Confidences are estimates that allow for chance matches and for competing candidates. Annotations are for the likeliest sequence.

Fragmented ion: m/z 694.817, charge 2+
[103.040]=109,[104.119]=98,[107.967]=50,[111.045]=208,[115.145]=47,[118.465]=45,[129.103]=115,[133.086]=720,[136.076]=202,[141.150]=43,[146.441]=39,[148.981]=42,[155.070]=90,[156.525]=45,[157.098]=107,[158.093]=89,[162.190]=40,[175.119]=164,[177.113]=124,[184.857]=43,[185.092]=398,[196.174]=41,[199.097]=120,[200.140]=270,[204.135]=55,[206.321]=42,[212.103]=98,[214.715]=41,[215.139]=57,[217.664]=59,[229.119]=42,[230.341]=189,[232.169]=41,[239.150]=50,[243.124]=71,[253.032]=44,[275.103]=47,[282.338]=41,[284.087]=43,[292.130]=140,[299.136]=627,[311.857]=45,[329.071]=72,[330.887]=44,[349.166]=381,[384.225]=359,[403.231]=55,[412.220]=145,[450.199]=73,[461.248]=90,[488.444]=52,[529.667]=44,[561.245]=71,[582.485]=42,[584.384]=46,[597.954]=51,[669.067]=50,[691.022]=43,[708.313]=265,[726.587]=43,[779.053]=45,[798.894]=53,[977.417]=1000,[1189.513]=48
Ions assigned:
ion	m/z
y1 +R	175.119
y2 +C[Propionamide]	349.166
y4 +PD	561.245
y5 +F	708.313
y8 +PGD	977.417
b2 +SP	185.092
b3 +N	299.136
b4 +I	412.220
y1-NH3	158.093
a2	157.098
a4	384.225
internal PN	212.103
Top hit: SPNIPGDFPDC[Propionamide]R
How sure: strong, 90%
Chemical formula: C59H89N17O20S | Calculated mass: 1387.6190 Da | Share of listed intensity explained: 46% | Cleavages seen: 7 of 11 | Source protein: Processing of 1, ribonuclease P/MRP family, (S. cerevisiae) (Pop1, Q8K205) | Residues: 686-697 | Species: Mus musculus | Precursor neutral mass: 1387.619 Da | Order taken from the database: S1-P2, P5-D7, P9-D10

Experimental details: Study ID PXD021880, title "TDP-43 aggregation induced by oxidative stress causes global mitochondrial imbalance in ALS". Derived from Mus musculus. Cleaved with trypsin. Mass spectrometer used: Q Exactive HF. The software merged each recognised isotope cluster into one peak at charge 1.